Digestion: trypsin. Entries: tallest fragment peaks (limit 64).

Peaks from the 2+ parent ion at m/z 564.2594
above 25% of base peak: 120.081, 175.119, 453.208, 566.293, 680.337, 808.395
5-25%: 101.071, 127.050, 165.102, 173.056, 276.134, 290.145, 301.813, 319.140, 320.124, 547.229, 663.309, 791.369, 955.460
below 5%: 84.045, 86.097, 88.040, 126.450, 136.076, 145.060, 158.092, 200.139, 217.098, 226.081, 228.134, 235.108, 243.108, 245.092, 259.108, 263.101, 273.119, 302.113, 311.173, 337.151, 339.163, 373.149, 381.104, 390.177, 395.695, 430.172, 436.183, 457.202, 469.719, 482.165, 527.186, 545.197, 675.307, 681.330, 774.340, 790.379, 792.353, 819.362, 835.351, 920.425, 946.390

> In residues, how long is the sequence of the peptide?
9 residues in total.

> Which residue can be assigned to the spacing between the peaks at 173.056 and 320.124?
The residue mass of phenylalanine (F) is 147.068, which matches the gap of 147.068.

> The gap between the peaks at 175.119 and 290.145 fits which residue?
gap=115.026; residue=aspartate (D); residue mass=115.027

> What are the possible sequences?
GDFQNLYDR [0.99]

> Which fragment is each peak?
84.05 → imm(Q-NH3)
86.10 → imm(L/I)
88.04 → imm(D)
101.07 → imm(Q)
120.08 → imm(F)
136.08 → imm(Y)
145.06 → a2
158.09 → y1-NH3
173.06 → b2
175.12 → y1
200.14 → int NL-CO
228.13 → int NL
235.11 → int DF-CO
243.11 → int QN
263.10 → int DF
273.12 → y2-NH3
276.13 → int FQ
290.15 → y2
302.11 → b3-H2O
320.12 → b3
390.18 → int FQN
395.70 → y6-H2O++
430.17 → b4-H2O
436.18 → y3-NH3
453.21 → y3
469.72 → y7-NH3++
545.20 → b5-NH3
566.29 → y4
663.31 → y5-NH3
675.31 → b6
680.34 → y5
790.38 → y6-H2O
791.37 → y6-NH3
808.40 → y6
955.46 → y7

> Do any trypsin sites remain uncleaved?
Zero missed sites.

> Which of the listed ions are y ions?
y1, y2, y3, y4, y5, y6 and y7.